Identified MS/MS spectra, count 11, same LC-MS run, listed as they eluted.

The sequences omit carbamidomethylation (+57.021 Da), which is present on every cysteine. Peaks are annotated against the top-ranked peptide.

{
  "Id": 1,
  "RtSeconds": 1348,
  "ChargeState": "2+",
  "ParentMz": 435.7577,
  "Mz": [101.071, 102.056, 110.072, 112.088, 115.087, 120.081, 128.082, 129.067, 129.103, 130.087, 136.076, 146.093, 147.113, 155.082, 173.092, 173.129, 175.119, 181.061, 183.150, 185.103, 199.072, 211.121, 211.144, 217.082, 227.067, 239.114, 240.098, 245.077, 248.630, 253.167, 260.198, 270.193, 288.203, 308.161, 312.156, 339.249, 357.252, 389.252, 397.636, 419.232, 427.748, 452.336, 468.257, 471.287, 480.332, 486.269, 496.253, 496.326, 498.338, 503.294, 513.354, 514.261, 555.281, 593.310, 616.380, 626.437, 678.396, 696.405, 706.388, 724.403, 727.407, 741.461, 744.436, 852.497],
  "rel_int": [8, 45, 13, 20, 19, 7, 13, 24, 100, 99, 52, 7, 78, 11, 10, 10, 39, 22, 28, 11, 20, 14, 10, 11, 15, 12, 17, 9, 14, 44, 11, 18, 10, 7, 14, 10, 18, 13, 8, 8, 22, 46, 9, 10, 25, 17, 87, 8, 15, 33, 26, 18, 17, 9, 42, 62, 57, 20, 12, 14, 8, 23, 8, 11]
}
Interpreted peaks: y1 +K (147.113) | y2 +L (260.198) | y3 +P (357.252) | y4 +R (513.354) | y5 +I (626.437) | y6 +D (741.461) | b2 +ED (245.077) | b4 +IR (514.261) | b6 +PL (724.403) | y1-H2O (129.103) | y1-NH3 (130.087) | y4-NH3 (496.326) | b2-H2O (227.067) | b4-H2O (496.253) | b4-H2O++ (248.630) | b5-H2O (593.310) | b6-H2O (706.388) | a1 (102.056) | a2 (217.082) | a4 (486.269) | a6 (696.405) | internal IRPL (480.332) | imm R-NH3 (112.088)
Peptide candidates:
* EDIRPLK: 99%
Mods: none
Bond coverage: 6 of 6
From protein: Tyrosine phenol-lyase (tpl, A0A0B7GY79)
Observed mass: 869.501 Da

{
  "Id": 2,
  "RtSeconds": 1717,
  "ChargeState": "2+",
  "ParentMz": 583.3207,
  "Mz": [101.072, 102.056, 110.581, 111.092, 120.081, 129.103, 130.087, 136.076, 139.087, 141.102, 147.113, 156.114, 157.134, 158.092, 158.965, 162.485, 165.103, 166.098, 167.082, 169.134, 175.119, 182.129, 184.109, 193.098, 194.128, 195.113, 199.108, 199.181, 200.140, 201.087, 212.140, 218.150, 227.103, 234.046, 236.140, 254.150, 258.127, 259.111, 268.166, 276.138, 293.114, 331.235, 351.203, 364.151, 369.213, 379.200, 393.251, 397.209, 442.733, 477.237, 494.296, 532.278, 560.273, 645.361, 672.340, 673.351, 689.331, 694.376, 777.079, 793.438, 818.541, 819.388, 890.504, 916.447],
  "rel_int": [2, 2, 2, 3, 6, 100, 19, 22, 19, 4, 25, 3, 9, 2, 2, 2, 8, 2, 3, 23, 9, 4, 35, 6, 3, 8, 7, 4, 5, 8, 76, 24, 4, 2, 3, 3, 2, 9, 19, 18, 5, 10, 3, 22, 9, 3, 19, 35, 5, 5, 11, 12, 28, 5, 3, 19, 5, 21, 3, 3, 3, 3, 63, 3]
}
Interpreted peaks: y1 +K (147.113) | y2 +A (218.150) | y3 +L (331.235) | y4 +Y (494.296) | y6 +AE (694.376) | y8 +PV (890.504) | b2 +M(+15.99)K (276.138) | b6 (672.340) | y1-H2O (129.103) | y1-NH3 (130.087) | y2-H2O (200.140) | b2-CH4SO (212.140) | b2-H2O (258.127) | b2-NH3 (259.111) | internal PVA (268.166) | internal AEY (364.151) | internal PVAE (397.209) | internal AEYL (477.237) | internal PVAEY (560.273) | imm E (102.056) | imm Y (136.076)
Peptide candidates:
* M(+15.99)KPVAEYLAK: 99%
Mods: oxidation on M1
Bond coverage: 6 of 9
From protein: Phosphoglycerate kinase (pgk, A0A0B7GTT2)
Observed mass: 1164.627 Da

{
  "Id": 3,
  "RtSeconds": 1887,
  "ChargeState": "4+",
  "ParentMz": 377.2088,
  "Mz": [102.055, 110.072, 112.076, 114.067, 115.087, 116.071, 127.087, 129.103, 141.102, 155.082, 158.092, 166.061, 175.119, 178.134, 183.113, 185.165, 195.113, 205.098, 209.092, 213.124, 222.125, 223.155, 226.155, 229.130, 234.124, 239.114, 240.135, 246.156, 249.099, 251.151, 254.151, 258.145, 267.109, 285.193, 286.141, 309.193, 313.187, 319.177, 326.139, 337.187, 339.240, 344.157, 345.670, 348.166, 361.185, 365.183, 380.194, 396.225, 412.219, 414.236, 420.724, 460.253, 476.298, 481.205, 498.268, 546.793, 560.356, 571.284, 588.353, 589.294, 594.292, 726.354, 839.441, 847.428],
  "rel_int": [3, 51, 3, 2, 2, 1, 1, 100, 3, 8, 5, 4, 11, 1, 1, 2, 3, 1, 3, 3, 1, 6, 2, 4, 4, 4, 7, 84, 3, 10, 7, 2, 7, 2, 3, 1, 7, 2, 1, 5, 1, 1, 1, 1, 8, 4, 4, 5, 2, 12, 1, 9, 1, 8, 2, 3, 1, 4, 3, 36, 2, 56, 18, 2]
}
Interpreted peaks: y1 +R (175.119) | y2 +A (246.156) | y3 +D (361.185) | y4 +V (460.253) | y5 +E (589.294) | y6 +H (726.354) | y7 +L (839.441) | y9++ +GV (498.268) | y10++ +P (546.793) | b3 +GVK (285.193) | b4 +E (414.236) | y1-NH3 (158.092) | y2-NH3 (229.130) | y3-NH3 (344.157) | y5-H2O (571.284) | b4-H2O (396.225) | a2 (129.103) | internal PG-CO (127.087) | internal PG (155.082) | internal LH-CO (223.155) | internal HE-CO (239.114) | internal KE-H2O (240.135) | internal HE-H2O (249.099) | internal LH (251.151) | internal PGV (254.151) | internal KE (258.145) | internal HE (267.109) | internal VDA (286.141) | internal LHE (380.194) | internal KEPG (412.219) | internal HEVD (481.205) | imm E (102.055) | imm H (110.072)
Peptide candidates:
* GVKEPGVLHEVDAR: 99%
Mods: none
Bond coverage: 10 of 13
From protein: Electron transfer flavoprotein subunit beta (etfB, A0A0B7GYW9)
Observed mass: 1504.806 Da

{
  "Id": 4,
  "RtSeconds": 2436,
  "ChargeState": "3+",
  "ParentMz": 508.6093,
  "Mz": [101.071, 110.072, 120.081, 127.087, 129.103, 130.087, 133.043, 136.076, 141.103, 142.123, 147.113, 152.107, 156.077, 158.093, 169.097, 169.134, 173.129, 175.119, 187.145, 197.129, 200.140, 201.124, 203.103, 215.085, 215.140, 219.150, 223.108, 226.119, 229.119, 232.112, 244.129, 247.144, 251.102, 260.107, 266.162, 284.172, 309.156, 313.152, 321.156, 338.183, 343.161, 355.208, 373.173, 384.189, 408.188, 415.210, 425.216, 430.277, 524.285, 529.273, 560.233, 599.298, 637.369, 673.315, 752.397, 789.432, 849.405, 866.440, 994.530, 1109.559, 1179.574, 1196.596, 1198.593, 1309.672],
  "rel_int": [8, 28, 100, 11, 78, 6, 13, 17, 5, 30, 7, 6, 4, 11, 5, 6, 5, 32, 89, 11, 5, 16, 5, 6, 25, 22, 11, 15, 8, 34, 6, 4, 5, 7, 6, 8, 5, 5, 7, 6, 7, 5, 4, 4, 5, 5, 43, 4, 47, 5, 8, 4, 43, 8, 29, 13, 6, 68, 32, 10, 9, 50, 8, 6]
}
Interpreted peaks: y1 +R (175.119) | y2 +Y (338.183) | y3 +S (425.216) | y4 +V (524.285) | y5 +L (637.369) | y6 +D (752.397) | y7 +N (866.440) | y8 +K (994.530) | y9 +D (1109.559) | y10 +S (1196.596) | y11 +I (1309.672) | b2 +IT (215.140) | y1-NH3 (158.093) | y2-NH3 (321.156) | y3-NH3 (408.188) | y7-NH3 (849.405) | y10-NH3 (1179.574) | b2-H2O (197.129) | a2 (187.145) | internal IS-CO (173.129) | internal IS (201.124) | internal SY-CO (223.108) | internal DL (229.119) | internal DK (244.129) | internal SY (251.102) | internal NDL (343.161) | imm Y (136.076)
Peptide candidates:
* ITISDKNDLVSYR: 99%
Mods: none
Bond coverage: 11 of 12
Observed mass: 1522.806 Da

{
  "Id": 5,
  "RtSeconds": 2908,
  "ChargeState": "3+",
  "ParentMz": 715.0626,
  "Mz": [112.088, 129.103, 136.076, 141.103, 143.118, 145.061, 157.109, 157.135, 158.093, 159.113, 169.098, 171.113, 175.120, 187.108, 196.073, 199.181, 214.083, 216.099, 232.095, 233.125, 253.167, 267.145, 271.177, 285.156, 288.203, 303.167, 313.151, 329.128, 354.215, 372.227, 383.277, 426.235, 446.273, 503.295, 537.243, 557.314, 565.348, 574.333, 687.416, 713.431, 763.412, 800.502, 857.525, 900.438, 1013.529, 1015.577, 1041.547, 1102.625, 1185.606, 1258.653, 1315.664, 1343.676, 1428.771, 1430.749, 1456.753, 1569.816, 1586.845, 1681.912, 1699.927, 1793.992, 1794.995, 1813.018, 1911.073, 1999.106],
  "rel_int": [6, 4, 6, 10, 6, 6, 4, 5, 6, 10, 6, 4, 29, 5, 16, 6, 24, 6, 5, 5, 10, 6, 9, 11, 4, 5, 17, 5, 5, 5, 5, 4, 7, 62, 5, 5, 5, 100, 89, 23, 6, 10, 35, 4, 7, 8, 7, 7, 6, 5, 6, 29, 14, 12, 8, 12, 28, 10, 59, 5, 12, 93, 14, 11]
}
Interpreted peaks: y1 +R (175.120) | y2 +I (288.203) | y4 +GT (446.273) | y5 +G (503.295) | y6 +A (574.333) | y7 +I (687.416) | y8 +I (800.502) | y9 +G (857.525) | y12 +SGT (1102.625) | y15 +PAC (1430.749) | y16 +R (1586.845) | y17 +L (1699.927) | y18 +L (1813.018) | y20 +SV (1999.106) | b2 +GS (145.061) | b3 +S (232.095) | b7 (713.431) | b10 +PAC (1041.547) | b12 +SG (1185.606) | b14 +TG (1343.676) | b15 +I (1456.753) | y1-H2O (157.109) | y1-NH3 (158.093) | y2-NH3 (271.177) | y3-NH3 (372.227) | y17-H2O (1681.912) | y18-H2O (1794.995) | b3-H2O (214.083) | b4-H2O (313.151) | b5-H2O (426.235) | a15 (1428.771) | internal PA-CO (141.103) | internal GI-CO (143.118) | internal SV-CO (159.113) | internal PA (169.098) | internal GI (171.113) | internal SV (187.108) | internal GTG (216.099) | internal PAC (329.128) | internal LLR (383.277) | imm R-NH3 (112.088)
Peptide candidates:
* GSSVLLRPACSGTGIIAGGTIR: 99%
Mods: only the fixed ones
Bond coverage: 16 of 21
From protein: Small ribosomal subunit protein uS5 (rpsE, A0AAE6M9H1)
Observed mass: 2142.166 Da

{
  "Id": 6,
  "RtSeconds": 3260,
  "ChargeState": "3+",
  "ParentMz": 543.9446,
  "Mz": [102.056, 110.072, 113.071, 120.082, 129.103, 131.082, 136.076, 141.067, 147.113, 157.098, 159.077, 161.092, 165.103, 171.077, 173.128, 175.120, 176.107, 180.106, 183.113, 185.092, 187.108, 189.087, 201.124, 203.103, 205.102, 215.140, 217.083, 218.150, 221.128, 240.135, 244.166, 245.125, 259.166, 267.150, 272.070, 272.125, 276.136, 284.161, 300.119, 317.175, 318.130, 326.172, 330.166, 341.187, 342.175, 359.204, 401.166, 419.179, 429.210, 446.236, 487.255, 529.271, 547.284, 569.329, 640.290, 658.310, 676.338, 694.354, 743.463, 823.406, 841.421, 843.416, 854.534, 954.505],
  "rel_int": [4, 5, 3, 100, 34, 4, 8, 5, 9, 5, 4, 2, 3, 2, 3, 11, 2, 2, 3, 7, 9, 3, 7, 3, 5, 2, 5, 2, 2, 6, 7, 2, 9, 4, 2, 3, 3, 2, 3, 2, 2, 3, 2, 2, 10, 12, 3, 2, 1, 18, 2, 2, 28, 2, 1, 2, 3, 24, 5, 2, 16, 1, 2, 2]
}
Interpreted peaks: y1 +R (175.120) | y3 +PS (359.204) | y3++ (180.106) | y4 +S (446.236) | y5 +T (547.284) | y6 +F (694.354) | y7 +F (841.421) | y8 +I (954.505) | b2 +GT (159.077) | y2-NH3 (245.125) | y3-NH3 (342.175) | y4-NH3 (429.210) | y6-H2O (676.338) | y7-H2O (823.406) | b2-H2O (141.067) | b3-H2O (240.135) | b7-H2O (658.310) | a2 (131.082) | internal SP-CO (157.098) | internal TS-CO (161.092) | internal TS-H2O (171.077) | internal TV-CO (173.128) | internal TV-H2O (183.113) | internal SP (185.092) | internal TS (189.087) | internal TV (201.124) | internal TT (203.103) | internal SE (217.083) | internal SPS (272.125) | internal TSE-H2O (300.119) | internal TSE (318.130) | internal SEI (330.166) | internal TTSE (419.179) | imm E (102.056) | imm F (120.082)
Peptide candidates:
* GTVTTSEIFFTSPSR: 99%
Mods: none
Bond coverage: 8 of 14
From protein: Putative peptidase (ygeY, A0A0B7GUD4)
Observed mass: 1628.812 Da

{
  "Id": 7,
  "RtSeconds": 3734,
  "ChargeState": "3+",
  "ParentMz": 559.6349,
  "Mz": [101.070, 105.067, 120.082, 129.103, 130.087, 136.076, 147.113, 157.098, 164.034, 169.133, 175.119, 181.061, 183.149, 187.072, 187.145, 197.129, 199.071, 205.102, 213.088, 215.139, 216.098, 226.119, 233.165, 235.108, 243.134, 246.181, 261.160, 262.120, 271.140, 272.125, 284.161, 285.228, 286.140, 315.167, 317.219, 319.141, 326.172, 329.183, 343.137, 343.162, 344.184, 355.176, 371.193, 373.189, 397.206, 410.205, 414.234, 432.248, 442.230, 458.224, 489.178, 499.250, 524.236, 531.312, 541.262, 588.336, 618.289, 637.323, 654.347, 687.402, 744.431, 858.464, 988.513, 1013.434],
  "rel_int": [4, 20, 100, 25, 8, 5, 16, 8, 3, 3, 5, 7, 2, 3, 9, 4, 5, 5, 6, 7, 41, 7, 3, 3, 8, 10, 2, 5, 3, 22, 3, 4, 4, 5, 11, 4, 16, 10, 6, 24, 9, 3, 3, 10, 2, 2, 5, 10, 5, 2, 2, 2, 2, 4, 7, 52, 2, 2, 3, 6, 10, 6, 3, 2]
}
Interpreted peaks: y1 +K (147.113) | y2 +V (246.181) | y3 +A (317.219) | y4 +D (432.248) | y5 +V (531.312) | y6 +G (588.336) | y7 +V (687.402) | y8 +G (744.431) | y9 +N (858.464) | b2 +SQ (216.098) | b3 +L (329.183) | b4 +E (458.224) | y1-H2O (129.103) | y1-NH3 (130.087) | y4-H2O (414.234) | y10-NH3 (988.513) | b2-NH3 (199.071) | b5-H2O (541.262) | b6-H2O (654.347) | internal GV (157.098) | internal DA (187.072) | internal TI-CO (187.145) | internal TI-H2O (197.129) | internal TI (215.139) | internal IF-CO (233.165) | internal LE (243.134) | internal IF (261.160) | internal FN (262.120) | internal NGV (271.140) | internal GVD (272.125) | internal VDA (286.140) | internal FNG (319.141) | internal LET-H2O (326.172) | internal GVDA (343.162) | internal LET (344.184) | internal QLE (371.193) | imm Q (101.070) | imm F (120.082)
Peptide candidates:
* SQLETIFNGVGVDAVK: 99%
Mods: none
Bond coverage: 12 of 15
From protein: pyridoxal kinase (pdxK, A0A0B7GWD6)
Observed mass: 1675.883 Da

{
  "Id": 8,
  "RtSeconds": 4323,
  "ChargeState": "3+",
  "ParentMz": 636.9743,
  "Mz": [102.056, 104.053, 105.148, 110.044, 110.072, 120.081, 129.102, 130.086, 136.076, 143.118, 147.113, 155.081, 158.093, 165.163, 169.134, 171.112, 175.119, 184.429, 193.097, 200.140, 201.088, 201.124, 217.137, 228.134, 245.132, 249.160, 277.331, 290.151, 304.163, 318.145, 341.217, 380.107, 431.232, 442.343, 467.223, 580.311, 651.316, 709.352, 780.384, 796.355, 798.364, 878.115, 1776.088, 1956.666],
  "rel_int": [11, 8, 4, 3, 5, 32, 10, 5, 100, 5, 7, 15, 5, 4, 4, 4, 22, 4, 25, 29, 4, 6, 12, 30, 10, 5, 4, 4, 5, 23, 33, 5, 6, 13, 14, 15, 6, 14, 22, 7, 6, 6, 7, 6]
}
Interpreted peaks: y1 +R (175.119) | y2 +E (304.163) | y3 +Y (467.223) | y4 +L (580.311) | y5 +E (709.352) | y6 +A (780.384) | b3 +GYP (318.145) | b6 +GYL (651.316) | y1-NH3 (158.093) | a2 (193.097) | a3 (290.151) | internal PG (155.081) | internal AE (201.088) | internal PGYL (431.232) | imm E (102.056) | imm Y (136.076)
Peptide candidates:
* GYPGYLYSDLAELYER: 98%
Mods: none
Bond coverage: 8 of 15
Observed mass: 1907.901 Da

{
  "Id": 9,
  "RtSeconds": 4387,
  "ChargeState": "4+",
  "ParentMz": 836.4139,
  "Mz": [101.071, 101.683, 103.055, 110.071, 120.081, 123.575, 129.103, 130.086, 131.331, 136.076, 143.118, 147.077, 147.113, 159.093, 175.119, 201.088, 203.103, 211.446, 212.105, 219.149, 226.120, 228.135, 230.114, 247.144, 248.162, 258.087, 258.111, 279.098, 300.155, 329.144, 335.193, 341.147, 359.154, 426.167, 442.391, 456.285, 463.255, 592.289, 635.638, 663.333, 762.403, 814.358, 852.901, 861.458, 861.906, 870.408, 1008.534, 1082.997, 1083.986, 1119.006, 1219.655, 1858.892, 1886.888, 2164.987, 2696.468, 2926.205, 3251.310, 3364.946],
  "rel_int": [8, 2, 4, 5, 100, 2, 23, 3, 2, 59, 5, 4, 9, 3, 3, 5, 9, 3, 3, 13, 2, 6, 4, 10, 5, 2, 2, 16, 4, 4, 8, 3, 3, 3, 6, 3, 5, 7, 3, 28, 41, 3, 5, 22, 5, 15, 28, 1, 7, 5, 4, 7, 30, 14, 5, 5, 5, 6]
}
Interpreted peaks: y1 +K (147.113) | y2 +T (248.162) | y3 +S (335.193) | y4 +Q (463.255) | y5 +E (592.289) | y6 +A (663.333) | y7 +V (762.403) | y8 +V (861.458) | y9 +F (1008.534) | b4 (456.285) | b16++ (870.408) | b17 +F (1886.888) | b19 +YD (2164.987) | b19++ (1082.997) | y1-H2O (129.103) | y1-NH3 (130.086) | y3-H2O++ (159.093) | b16-NH3++ (861.906) | a17 (1858.892) | internal EA (201.088) | internal VF-CO (219.149) | internal EQ-CO (230.114) | internal VF (247.144) | internal EQ (258.111) | internal YD (279.098) | internal LAD (300.155) | internal AEQ (329.144) | internal PEN (341.147) | internal FYD (426.167) | imm Q (101.071) | imm H (110.071) | imm F (120.081) | imm Y (136.076)
Peptide candidates:
* VDKLADLEAHPENYSGFYDAVFVVAEQSTK: 90%
Mods: none
Bond coverage: 13 of 29
From protein: Lipoprotein (FUT82_14450, A0AAE6M8L7)
Observed mass: 3341.626 Da

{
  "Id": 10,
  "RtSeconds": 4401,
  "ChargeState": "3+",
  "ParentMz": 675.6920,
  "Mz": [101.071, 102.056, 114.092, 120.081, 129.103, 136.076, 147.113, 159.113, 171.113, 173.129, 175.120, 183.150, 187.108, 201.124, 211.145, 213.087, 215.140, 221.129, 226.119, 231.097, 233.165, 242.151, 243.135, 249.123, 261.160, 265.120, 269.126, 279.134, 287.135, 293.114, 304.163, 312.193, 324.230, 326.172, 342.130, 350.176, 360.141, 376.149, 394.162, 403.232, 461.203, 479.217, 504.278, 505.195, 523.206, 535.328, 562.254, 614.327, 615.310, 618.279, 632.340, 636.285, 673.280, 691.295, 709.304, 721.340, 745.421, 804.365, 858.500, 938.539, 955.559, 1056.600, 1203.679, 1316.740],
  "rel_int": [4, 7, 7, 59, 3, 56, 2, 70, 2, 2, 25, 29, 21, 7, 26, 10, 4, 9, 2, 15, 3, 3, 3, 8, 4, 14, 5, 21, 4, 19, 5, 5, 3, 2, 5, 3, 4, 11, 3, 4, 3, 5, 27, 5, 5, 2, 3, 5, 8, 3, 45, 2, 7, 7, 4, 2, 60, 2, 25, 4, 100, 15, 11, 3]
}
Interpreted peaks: y1 +R (175.120) | y2 +E (304.163) | y3 +V (403.232) | y4 +T (504.278) | y5 +Q (632.340) | y6 +I (745.421) | y7 +L (858.500) | y8 +P (955.559) | y9 +T (1056.600) | y10 +F (1203.679) | b2 +SV (187.108) | b3 +Y (350.176) | b4 +E (479.217) | b6 +TE (709.304) | y2-NH3 (287.135) | y5-H2O (614.327) | y5-NH3 (615.310) | y8-NH3 (938.539) | b4-H2O (461.203) | b5-H2O (562.254) | b6-H2O (691.295) | a2 (159.113) | internal TV-CO (173.129) | internal PL-CO (183.150) | internal TV (201.124) | internal PL (211.145) | internal ET-H2O (213.087) | internal EI-CO (215.140) | internal FT-CO (221.129) | internal ET (231.097) | internal IF-CO (233.165) | internal IQ (242.151) | internal EI (243.135) | internal FT (249.123) | internal IF (261.160) | internal YE-CO (265.120) | internal YE (293.114) | internal TPL (312.193) | internal PLI (324.230) | internal ETE-H2O (342.130) | internal ETE (360.141) | internal YET-H2O (376.149) | internal YET (394.162) | internal YETE (523.206) | imm Q (101.071) | imm E (102.056) | imm F (120.081) | imm Y (136.076)
Peptide candidates:
* SVYETEIFTPLIQTVER: 99%
Mods: none
Bond coverage: 14 of 16
From protein: Alanine--tRNA ligase (alaS, A0A0B7GYM9)
Observed mass: 2024.054 Da

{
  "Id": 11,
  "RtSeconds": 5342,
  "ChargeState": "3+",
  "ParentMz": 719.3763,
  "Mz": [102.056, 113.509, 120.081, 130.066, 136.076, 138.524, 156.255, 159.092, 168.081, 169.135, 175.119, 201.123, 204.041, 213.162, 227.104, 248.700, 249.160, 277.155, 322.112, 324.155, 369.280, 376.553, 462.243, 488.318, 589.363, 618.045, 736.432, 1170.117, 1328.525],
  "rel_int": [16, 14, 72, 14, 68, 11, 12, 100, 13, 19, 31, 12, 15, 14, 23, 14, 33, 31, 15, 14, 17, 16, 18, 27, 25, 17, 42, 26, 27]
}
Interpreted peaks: y1 +R (175.119) | y4 +SLI (488.318) | y5 +T (589.363) | y6 +F (736.432) | b2 +IY (277.155) | a2 (249.160) | internal VT (201.123) | internal PE (227.104) | internal PEP (324.155) | imm E (102.056) | imm F (120.081) | imm Y (136.076) | imm W (159.092)
Peptide candidates:
* IYFPEPVTAESWFTSLIR: 90%
Mods: none
Bond coverage: 5 of 17
From protein: Carbohydrate kinase, FGGY family protein (FUT82_04330, A0A0B7GVZ8)
Observed mass: 2155.107 Da

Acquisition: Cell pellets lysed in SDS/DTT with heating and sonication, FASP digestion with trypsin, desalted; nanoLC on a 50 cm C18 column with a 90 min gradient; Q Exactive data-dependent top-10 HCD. Experimental condition: material: cell pellet. Proteolysis was carried out with trypsin. Instrument | Q Exactive.